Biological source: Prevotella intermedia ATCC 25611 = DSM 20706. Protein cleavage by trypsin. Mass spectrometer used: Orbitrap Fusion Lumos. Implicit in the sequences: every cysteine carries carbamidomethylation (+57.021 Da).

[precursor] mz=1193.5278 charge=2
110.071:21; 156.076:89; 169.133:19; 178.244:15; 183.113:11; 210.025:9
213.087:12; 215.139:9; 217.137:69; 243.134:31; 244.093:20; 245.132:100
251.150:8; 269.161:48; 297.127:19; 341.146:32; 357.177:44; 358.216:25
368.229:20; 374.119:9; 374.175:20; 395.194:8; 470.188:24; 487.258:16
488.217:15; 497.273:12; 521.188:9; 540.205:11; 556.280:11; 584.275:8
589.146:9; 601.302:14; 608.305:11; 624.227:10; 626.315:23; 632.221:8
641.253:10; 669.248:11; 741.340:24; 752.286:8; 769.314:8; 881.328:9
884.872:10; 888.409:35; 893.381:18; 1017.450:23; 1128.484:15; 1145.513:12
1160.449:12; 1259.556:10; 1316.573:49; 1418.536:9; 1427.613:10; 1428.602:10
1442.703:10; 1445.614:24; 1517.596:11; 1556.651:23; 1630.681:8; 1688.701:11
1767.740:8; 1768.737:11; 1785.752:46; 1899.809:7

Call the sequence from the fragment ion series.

The precursor ion (m/z 1193.5278, charge 2+) has a neutral mass of 2385.041 Da.

Stepping through the y ions from the C-terminus, beginning from water plus a proton (19.018):
y1 156.076: +137.058 = H
y2 269.161: +113.085 = L/I
y3 368.229: +99.068 = V
y4 497.273: +129.044 = E
y5 626.315: +129.042 = E
y6 741.340: +115.025 = D
y7 888.409: +147.069 = F
y8 1017.450: +129.041 = E
y9 1145.513: +128.063 = Q
y10 1259.556: +114.043 = N
y11 1316.573: +57.017 = G
y12 1445.614: +129.041 = E
y14 1688.701: +243.087 = possibly D + Q, or E + N, or G + W (order not shown)
y15 1785.752: +97.051 = P
y16 1899.809: +114.057 = N
From the end of the y ladder to the whole peptide (MH+): 486.24 = a gap that this step does not resolve

For the b series, read from the N-terminus and start from a proton (1.007):
b2 245.132: +244.125 = possibly F + P, or L/I + M (order not shown)
b3 358.216: +113.084 = L/I
b4 487.258: +129.042 = E
b5 601.302: +114.044 = N

That gives <gap 244.125>LENP<gap 243.087>EGNQEFDEEVLH; these steps do not settle the rest. L stands for leucine or isoleucine, which have the same mass.

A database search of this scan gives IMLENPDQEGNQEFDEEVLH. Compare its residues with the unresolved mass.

The gap of 244.125 is IM, calculated 244.125.
The gap of 243.087 is DQ, calculated 243.086.
Calculated mass 2385.043 Da; observed 2385.041 Da.

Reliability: very strong
Fragment assignments: 110.071 H immonium; 156.076 y1; 213.087 int PD; 215.139 int LE-CO; 217.137 a2; 243.134 int LE; 244.093 int EN; 245.132 b2; 251.150 y2-H2O; 269.161 y2; 341.146 int ENP; 357.177 int LEN; 358.216 b3; 368.229 y3; 374.119 int DEE; 374.175 int MLE; 470.188 int PDQE; 487.258 b4; 488.217 int MLEN; 497.273 y4; 521.188 int EFDE; 584.275 b5-NH3; 601.302 b5; 608.305 y5-H2O; 626.315 y5; 641.253 int PDQEGN; 741.340 y6; 884.872 y15-NH3++; 888.409 y7; 893.381 y15++; 1017.450 y8; 1128.484 y9-NH3; 1145.513 y9; 1259.556 y10; 1316.573 y11; 1427.613 y12-H2O; 1428.602 y12-NH3; 1445.614 y12; 1556.651 y13-NH3; 1688.701 y14; 1767.740 y15-H2O; 1768.737 y15-NH3; 1785.752 y15; 1899.809 y16